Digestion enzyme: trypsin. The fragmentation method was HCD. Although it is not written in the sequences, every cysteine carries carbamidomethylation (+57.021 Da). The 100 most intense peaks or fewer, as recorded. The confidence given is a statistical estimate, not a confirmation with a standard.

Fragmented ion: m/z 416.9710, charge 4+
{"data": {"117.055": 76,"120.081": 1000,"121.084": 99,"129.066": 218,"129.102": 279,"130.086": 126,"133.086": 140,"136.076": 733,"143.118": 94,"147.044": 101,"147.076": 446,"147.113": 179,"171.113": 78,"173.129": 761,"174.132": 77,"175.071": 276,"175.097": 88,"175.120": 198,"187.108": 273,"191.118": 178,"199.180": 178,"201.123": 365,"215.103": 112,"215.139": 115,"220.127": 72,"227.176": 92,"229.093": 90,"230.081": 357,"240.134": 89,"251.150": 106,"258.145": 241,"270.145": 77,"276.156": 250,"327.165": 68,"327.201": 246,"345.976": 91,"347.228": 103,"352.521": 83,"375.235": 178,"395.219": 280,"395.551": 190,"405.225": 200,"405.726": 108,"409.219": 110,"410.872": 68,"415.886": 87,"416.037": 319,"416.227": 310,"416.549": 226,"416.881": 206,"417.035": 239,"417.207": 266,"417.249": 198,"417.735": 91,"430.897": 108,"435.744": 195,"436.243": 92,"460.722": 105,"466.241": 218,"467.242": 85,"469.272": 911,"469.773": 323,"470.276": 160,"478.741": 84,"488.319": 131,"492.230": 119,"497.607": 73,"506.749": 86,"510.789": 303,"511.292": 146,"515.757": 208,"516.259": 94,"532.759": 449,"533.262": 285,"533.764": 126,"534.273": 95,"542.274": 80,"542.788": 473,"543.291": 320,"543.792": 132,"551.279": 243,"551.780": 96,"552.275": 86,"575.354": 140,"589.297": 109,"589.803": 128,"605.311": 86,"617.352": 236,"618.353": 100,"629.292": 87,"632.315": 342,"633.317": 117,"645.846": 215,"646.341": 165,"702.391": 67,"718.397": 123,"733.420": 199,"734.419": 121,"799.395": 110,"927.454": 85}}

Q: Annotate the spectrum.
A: y9^2 532.76, a2 147.08, y9^2 M+1 533.26, y1-H2O 129.10, b2 175.07, y2 276.16, y2-H2O 258.15, y11^2 645.85, y1 147.11, y10^2 M+1 589.80, y1-NH3 130.09, y9^2 M+2 533.76, y4 492.23, y7 799.40, y10^2 589.30, y11^3 430.90, y5 629.29, y8 927.45, y13^3 497.61, y12^2 702.39

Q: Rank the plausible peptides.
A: SSSLLIHQAVHTDEK
Certainty: 0.99
Not ruled out: n/a

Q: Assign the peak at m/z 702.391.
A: The peak at m/z 702.391 is the ion y12^2, which here means the last 12 residues (LLIHQAVHTDEK), charge 2+.

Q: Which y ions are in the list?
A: y1, y2, y4, y5, y7, y8, y9, y10, y11, y12 and y13.

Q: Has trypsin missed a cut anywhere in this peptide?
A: None were missed.